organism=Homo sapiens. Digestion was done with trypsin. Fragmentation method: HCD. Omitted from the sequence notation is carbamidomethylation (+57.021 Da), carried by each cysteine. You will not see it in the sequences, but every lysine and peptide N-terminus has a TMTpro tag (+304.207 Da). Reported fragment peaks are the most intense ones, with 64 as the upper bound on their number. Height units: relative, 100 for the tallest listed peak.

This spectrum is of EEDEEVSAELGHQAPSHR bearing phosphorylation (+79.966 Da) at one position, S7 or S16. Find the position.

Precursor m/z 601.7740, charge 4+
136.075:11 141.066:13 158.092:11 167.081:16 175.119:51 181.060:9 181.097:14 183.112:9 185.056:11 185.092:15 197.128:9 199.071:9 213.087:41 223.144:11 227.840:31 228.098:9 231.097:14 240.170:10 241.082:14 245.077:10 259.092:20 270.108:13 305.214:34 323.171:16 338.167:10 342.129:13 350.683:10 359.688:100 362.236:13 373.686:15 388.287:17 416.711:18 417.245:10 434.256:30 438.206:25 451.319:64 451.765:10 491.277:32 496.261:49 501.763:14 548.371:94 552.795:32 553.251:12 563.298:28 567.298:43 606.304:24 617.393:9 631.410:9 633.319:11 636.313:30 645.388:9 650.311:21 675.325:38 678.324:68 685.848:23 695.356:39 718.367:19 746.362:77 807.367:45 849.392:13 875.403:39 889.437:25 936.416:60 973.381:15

There is a fit between y4 at 496.261, y5 at 567.298 and y6 at 695.356 and S7, and none between y4 at 496.261, y5 at 567.298 and y6 at 695.356 and S16. Position of the modification: S7. Written out: EEDEEVS(+79.97)AELGHQAPSHR.

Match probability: 99%
Ion assignments:
158.092 → y1-NH3
175.119 → y1
305.214 → cleaved tag
416.711 → y7(2+)
434.256 → b1
496.261 → y4
501.763 → y9(2+)
563.298 → b2
567.298 → y5
636.313 → y12-H3PO4(2+)
678.324 → b3
685.848 → y13-H3PO4(2+)
695.356 → y6
807.367 → b4
889.437 → y8
936.416 → b5